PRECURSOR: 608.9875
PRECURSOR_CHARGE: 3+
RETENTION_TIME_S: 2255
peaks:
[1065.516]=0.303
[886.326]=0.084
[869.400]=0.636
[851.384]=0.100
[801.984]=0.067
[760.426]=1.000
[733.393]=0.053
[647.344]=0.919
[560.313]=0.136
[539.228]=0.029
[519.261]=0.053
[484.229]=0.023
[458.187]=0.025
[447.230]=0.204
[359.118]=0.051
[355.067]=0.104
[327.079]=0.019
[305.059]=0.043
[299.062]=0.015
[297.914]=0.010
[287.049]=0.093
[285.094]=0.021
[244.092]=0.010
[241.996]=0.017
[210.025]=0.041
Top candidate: DQDVKPADPVISLSQGR (99%)
Mods: none | Chemical formula: C77H129N23O28 | Monoisotopic mass: 1823.9377 Da | Precursor error: +1.6 ppm | Explained intensity: 83% | Bond coverage: 8 of 16 | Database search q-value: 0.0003 | Source protein: Levansucrase (sacB, A0AAI9EJJ2) | Residues: 218-234
Fragment matches: 760.43 y7, 647.34 y6, 869.40 b8, 1065.52 b10, 447.23 y4, 560.31 y5, 851.38 b8-18, 359.12 b3, 458.19 b4, 244.09 b2

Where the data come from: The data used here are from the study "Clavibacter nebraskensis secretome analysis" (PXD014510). Organism: Clavibacter nebraskensis NCPPB 2581. Sample details: material: bacterial secretome; strain: DOAB232 (weakly aggressive); medium: tomato xylem sap (non-host). Peptides were produced with trypsin as the protease. The data come from Q Exactive.